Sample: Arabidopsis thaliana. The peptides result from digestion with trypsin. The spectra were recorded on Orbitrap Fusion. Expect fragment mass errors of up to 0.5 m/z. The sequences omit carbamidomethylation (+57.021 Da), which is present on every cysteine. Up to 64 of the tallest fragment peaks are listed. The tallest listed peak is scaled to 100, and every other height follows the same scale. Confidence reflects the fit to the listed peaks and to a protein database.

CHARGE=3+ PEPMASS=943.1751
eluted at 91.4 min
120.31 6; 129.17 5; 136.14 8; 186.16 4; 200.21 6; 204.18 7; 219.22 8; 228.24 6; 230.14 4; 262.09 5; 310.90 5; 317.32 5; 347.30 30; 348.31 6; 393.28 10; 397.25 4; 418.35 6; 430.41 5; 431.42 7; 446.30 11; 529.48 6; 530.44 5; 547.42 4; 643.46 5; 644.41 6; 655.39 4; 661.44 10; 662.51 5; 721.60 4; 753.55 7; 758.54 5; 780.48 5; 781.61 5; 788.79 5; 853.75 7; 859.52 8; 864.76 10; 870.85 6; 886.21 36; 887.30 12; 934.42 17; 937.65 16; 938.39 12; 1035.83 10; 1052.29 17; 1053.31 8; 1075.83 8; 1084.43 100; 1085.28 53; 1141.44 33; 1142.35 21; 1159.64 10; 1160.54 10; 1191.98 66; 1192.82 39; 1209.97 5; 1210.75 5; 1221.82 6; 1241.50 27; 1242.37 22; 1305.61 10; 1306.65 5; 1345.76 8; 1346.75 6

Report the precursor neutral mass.
2826.503 Da; that is (m/z − 1.00728) times 3.

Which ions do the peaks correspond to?
204.18,y2
317.32,y3
431.42,y4
859.52,y8
430.41,y8^2
886.21,y16^2
1035.83,y19^2
1084.43,y20^2
1141.44,y21^2
1191.98,y22^2
1241.50,y23^2
1305.61,y24^2
219.22,b2
347.30,b3
446.30,b4
547.42,b5
661.44,b6
758.54,b7
129.17,y1-H2O
186.16,y2-H2O
864.76,y24-H2O^3
643.46,b6-H2O
644.41,b6-NH3
418.35,a4
937.65,prec-H2O^3
662.51,b6 iso1

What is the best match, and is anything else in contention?
FAQVTNPAIDPLREGLVM[+15.9949]SLEVNIGK (99%)